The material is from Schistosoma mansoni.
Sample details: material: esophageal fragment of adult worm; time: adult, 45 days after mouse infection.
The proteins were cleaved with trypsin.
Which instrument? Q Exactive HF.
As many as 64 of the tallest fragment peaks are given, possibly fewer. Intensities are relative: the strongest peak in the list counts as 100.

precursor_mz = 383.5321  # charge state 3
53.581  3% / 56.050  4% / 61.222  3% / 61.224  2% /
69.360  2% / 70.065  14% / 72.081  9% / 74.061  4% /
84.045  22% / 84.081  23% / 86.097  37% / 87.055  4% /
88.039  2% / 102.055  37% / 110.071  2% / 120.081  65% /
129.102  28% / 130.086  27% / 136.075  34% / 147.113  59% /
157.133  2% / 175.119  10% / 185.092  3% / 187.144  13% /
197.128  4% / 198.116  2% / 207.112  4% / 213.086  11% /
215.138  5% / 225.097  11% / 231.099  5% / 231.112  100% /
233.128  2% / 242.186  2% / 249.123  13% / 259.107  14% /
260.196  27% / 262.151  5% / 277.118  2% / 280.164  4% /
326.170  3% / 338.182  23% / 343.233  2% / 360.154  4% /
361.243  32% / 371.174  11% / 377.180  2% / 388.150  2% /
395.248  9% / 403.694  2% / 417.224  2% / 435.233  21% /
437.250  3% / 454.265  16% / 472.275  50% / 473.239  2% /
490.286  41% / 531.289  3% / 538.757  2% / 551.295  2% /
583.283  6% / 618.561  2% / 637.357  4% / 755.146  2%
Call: SHIVNYPYR (confidence 99%)
Precursor mass error: -2.6 ppm | From protein: Putative pur-alpha (G4VH00) | Protein's organism: Schistosoma mansoni | Order not shown by the fragments: S1-H2, P7-Y8
Labelled peaks: immonium P (70.065); immonium V (72.081); immonium L/I (86.097); immonium N (87.055); immonium H (110.071); immonium Y (136.075); y_1 (175.119); b_2 (225.097); b_3 (338.182); y_3-H2O (417.224); y_3 (435.233); b_4 (437.250); b_5 (551.295)